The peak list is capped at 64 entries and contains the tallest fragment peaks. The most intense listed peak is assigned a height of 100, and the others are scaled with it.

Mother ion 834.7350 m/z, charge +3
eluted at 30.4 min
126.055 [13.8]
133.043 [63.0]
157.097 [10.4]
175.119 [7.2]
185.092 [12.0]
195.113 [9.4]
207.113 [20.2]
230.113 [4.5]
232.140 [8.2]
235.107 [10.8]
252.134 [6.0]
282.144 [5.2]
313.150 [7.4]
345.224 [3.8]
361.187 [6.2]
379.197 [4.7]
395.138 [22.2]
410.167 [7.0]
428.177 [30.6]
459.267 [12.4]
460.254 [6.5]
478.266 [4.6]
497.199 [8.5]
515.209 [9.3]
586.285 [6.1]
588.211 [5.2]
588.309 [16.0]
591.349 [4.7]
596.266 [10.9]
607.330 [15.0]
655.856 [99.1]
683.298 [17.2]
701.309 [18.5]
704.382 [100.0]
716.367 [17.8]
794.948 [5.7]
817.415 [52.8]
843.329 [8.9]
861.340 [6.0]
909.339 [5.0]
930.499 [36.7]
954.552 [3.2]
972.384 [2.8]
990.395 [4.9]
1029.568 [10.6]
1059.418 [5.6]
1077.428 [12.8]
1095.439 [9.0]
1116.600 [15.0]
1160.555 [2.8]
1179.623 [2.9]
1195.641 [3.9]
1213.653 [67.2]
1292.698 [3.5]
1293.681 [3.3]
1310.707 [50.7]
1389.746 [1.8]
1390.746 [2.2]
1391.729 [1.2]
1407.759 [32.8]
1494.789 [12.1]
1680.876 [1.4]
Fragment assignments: {"immonium C(cam)": 133.043, "int(SP-CO)": 157.097, "y1+": 175.119, "int(SP)": 185.092, "int(PP)": 195.113, "a2+": 207.113, "int(TQ)": 230.113, "y2+": 232.140, "b2+": 235.107, "int(SPP)": 282.144, "int(PGGT)": 313.150, "y3+": 345.224, "int(SPPP)": 379.197, "b3+": 395.138, "int(PGGTD)": 428.177, "y4+": 459.267, "int(PPPSV)": 478.266, "int(PGGTDS)": 515.209, "y5+": 588.309, "int(PPPSVI)": 591.349, "y11++": 607.330, "y12++": 655.856, "y13++": 704.382, "y6+": 716.367, "y7+": 817.415, "b9+": 909.339, "y8+": 930.499, "b10-H2O+": 990.395, "y9+": 1029.568, "b11-H2O+": 1077.428, "b11+": 1095.439, "y10+": 1116.600, "y11-H2O+": 1195.641, "y11+": 1213.653, "y12-H2O+": 1292.698, "y12-NH3+": 1293.681, "y12+": 1310.707, "y13-H2O+": 1389.746, "y13-H2O+ iso1": 1390.746, "y13+": 1407.759, "y14+": 1494.789, "y16+": 1680.876}
Proposed sequence: SFC[Carbamidomethyl]PGGTDSVSPPPSVITQENLGR
Confidence: confident, 99%
Other candidates: none
Mods: carbamidomethylation on C3
Molecular formula: C106H168N30O38S
Monoisotopic mass: 2501.1857 Da
Intensity explained: 85%
Cleavages seen: 18 of 23
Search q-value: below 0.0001
Organism: Homo sapiens

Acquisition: The sample comes from Homo sapiens. Protease: trypsin. The fragments were produced by HCD.